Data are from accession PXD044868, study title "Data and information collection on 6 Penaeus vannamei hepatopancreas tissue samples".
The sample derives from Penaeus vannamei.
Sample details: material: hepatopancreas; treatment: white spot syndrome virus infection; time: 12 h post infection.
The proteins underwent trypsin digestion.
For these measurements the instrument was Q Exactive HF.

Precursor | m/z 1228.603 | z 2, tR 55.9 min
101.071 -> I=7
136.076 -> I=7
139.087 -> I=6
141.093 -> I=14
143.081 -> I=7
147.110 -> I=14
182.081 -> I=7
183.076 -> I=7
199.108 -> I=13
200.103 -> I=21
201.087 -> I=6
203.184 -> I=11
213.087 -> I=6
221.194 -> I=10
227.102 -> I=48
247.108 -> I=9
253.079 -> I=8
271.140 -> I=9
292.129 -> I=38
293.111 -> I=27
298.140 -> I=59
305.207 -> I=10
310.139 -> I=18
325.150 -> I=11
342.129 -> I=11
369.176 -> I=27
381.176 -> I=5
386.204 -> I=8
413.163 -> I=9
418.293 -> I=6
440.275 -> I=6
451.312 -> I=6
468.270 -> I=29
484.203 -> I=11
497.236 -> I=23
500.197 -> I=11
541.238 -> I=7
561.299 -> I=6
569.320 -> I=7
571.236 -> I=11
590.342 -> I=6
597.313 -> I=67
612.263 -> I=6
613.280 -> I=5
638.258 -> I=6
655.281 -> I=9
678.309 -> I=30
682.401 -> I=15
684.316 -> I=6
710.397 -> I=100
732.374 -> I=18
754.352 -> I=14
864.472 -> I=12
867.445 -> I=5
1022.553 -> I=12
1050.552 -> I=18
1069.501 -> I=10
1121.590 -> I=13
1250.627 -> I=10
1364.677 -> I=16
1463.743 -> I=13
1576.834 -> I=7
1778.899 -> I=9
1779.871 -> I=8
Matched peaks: 182.081 [y1]; 310.139 [y2]; 381.176 [y3]; 678.309 [y6]; 468.270 [b1]; 597.313 [b2]; 710.397 [b3]; 864.472 [b5]; 1050.552 [b6]; 1121.590 [b7]; 1250.627 [b8]; 1364.677 [b9]; 1463.743 [b10]; 1576.834 [b11]; 1778.899 [b13]; 292.129 [y2-H2O]; 293.111 [y2-NH3]; 440.275 [a1]; 569.320 [a2]; 682.401 [a3]; 1022.553 [a6]; 143.081 [int AA]; 183.076 [int AE-H2O]; 199.108 [int PE-CO]; 200.103 [int AQ]; 201.087 [int AE]; 213.087 [int DP]; 227.102 [int PE]; 271.140 [int AAQ]; 298.140 [int PEA]; 342.129 [int DPE]; 369.176 [int PEAA]; 413.163 [int DPEA]; 497.236 [int PEAAQ]; 541.238 [int PGWAE]; 655.281 [int PGWAEN]; 101.071 [imm Q]; 136.076 [imm Y]
Assignment: [iTRAQ8plex]-YELPGWAENVLSDPEAAQY
Confidence: secure, 99%
Alternative assignments: none in contention
Chemical formula: C105[13C]7H162N25[15N]O36
Matched intensity: 76%
Backbone bonds with an ion: 14 of 18
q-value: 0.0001
Protein: Glucosylceramidase (C7M84_005259, A0A423TIA5)
Taxon: Penaeus vannamei
Measured neutral mass: 2455.191 Da
Termini: one end was not made by the enzyme
Stretches of unproven order: P4-G5, S12-D13, P14-A16